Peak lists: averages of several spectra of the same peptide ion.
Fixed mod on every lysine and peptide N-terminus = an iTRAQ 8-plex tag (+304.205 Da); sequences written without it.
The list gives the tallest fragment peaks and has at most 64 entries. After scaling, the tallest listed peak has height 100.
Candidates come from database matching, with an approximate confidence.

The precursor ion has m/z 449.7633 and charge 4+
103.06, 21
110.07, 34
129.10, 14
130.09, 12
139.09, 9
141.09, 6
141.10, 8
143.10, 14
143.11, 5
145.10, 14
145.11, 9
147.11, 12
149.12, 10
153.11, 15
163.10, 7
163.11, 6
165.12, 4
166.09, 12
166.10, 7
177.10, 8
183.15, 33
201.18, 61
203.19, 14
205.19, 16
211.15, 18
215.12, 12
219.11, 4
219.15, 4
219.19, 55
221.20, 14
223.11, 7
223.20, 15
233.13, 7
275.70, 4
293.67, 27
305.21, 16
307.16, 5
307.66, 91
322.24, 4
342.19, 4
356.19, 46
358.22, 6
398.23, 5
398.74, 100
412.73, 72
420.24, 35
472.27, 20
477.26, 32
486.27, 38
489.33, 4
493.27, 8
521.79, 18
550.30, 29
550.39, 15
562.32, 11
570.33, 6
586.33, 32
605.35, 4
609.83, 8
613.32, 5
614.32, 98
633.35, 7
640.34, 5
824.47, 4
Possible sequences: {"DGHPLFAGFVK": "99%"}
PTMs: only the fixed ones; Calculated monoisotopic mass: 1795.0242 Da; Matched intensity: 50%; Bonds covered: 9 of 10
Ions assigned:
| m/z | ion |
|---|---|
| 614.32 | b(3)+ |
| 307.66 | b(3)++ |
| 412.73 | b(5)++ |
| 356.19 | b(4)++ |
| 486.27 | b(6)++ |
| 420.24 | b(1)+ |
| 110.07 | immonium H |
| 183.15 | int PL-CO |
| 586.33 | a(3)+ |
| 477.26 | b(2)+ |
| 550.30 | b(8)++ |
| 211.15 | int PL |
| 521.79 | b(7)++ |
| 305.21 | whole tag |
| 550.39 | y(2)+ |
| 358.22 | int PLF |
| 219.11 | int FA |
| 275.70 | y(2)++ |
| 824.47 | b(5)+ |

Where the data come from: The biological source of the sample is Escherichia coli. The fragmentation method was HCD.